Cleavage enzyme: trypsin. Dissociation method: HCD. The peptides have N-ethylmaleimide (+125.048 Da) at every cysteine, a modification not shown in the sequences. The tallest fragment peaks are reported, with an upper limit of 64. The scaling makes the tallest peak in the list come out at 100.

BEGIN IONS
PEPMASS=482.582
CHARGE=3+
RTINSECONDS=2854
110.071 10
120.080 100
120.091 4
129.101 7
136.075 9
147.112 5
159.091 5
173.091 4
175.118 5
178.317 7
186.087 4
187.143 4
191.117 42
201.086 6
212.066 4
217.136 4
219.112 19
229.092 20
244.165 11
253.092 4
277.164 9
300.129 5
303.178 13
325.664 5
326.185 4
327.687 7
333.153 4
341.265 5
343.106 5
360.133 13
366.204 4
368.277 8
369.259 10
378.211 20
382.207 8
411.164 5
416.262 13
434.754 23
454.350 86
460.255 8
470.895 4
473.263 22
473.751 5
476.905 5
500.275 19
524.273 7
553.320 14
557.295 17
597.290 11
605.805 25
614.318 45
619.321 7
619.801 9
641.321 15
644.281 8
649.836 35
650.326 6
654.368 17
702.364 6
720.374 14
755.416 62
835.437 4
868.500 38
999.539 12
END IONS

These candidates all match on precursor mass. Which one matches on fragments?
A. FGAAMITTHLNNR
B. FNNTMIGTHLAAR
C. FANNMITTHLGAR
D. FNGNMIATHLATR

Selected: C, FANNMITTHLGAR. b and y ions matched in the spectrum: 2 for A, 2 for B, 18 for C and 2 for D.

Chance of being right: 99%
Annotation:
110.071,imm(H)
120.080,imm(F)
175.118,y1
186.087,int. AN
191.117,a2
219.112,b2
229.092,int. NN
277.164,y5 2+
300.129,int. ANN
303.178,y3
327.687,y6 2+
333.153,b3
360.133,int. NNM
378.211,y7 2+
416.262,y4
434.754,y8 2+
476.905,prec-NH3 3+
500.275,y9 2+
553.320,y5
557.295,y10 2+
605.805,y11-NH3 2+
614.318,y11 2+
641.321,y12-NH3 2+
649.836,y12 2+
654.368,y6
755.416,y7
868.500,y8
999.539,y9